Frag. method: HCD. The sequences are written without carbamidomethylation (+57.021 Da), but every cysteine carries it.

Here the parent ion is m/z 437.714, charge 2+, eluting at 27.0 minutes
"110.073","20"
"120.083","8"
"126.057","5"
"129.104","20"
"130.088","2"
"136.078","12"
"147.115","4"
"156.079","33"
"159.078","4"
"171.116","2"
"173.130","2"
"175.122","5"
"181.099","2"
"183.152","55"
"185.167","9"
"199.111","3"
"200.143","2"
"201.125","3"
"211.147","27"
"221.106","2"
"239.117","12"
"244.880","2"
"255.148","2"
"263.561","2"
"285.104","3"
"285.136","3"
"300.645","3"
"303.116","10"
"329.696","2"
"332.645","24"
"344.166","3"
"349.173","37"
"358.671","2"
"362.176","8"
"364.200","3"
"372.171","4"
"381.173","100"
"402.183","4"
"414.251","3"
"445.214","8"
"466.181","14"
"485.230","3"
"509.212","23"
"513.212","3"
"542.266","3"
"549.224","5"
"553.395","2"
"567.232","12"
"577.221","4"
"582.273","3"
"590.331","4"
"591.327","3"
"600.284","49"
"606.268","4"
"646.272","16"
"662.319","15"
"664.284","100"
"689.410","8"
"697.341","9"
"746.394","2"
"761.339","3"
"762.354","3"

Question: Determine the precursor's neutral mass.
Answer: Evaluating 2 × (m/z − 1.00728) gives 873.413 Da.

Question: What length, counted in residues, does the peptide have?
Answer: Its length is 7 residues.

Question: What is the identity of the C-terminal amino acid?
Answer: H = histidine.

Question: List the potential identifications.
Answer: LPPTYM(ox)H
Match confidence: 99%
Other possibilities: none

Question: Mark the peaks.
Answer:
110.07  immonium H
136.08  immonium Y
156.08  y1
171.12  internal PT-CO
181.10  internal PT-H2O
183.15  a2
199.11  internal PT
211.15  b2
239.12  y2-CH4SO
285.10  y2-H2O
300.65  y5-CH4SO++
303.12  y2
332.65  y5++
344.17  internal PTY-H2O
349.17  y6-CH4SO++
362.18  internal PTY
372.17  y6-H2O++
381.17  y6++
402.18  y3-CH4SO
466.18  y3
509.21  internal PTYM(ox)
549.22  y4-H2O
567.23  y4
600.28  y5-CH4SO
606.27  internal PPTYM(ox)
646.27  y5-H2O
664.28  y5
697.34  y6-CH4SO
761.34  y6

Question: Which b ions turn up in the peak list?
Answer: b2.